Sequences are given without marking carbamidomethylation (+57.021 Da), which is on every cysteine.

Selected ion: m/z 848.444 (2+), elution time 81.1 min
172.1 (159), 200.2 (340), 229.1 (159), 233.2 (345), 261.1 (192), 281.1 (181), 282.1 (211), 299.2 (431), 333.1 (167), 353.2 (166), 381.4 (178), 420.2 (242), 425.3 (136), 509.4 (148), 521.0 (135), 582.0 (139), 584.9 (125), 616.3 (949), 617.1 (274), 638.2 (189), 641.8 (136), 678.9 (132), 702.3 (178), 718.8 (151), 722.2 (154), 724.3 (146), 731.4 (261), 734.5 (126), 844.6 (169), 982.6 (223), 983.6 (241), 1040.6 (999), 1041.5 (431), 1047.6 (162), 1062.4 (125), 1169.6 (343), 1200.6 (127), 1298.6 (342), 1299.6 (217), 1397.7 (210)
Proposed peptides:
1. QAVVEEPVIDPVSGEK - almost certain
Modifications: none
Theoretical neutral mass: 1694.8727 Da
Share of listed intensity explained: 69%
Backbone bonds with an ion: 10 of 15
Interpreted peaks:
172.1 159 a2
200.2 340 b2
229.1 159 n/a
233.2 345 n/a
261.1 192 n/a
281.1 181 b3-H2O
282.1 211 b3-NH3
299.2 431 b3
333.1 167 y3
353.2 166 n/a
381.4 178 b4-NH3
420.2 242 y4
425.3 136 n/a
509.4 148 b5-H2O
521.0 135 y10++
582.0 139 n/a
584.9 125 n/a
616.3 949 y6
617.1 274 y6 13C
638.2 189 b6-H2O
641.8 136 n/a
678.9 132 n/a
702.3 178 n/a
718.8 151 n/a
722.2 154 n/a
724.3 146 n/a
731.4 261 y7
734.5 126 n/a
844.6 169 y8
982.6 223 n/a
983.6 241 n/a
1040.6 999 y10
1041.5 431 y10 13C
1047.6 162 n/a
1062.4 125 b10-H2O
1169.6 343 y11
1200.6 127 n/a
1298.6 342 y12
1299.6 217 y12 13C
1397.7 210 y13

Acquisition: The sample originates from Solanum lycopersicum. Sample details: strain: Micro-Tom; material: fruit plastoglobules. The protein sample was treated with trypsin for digestion. Acquired on Orbitrap Exploris 480. Fragment tolerance: 0.5 m/z.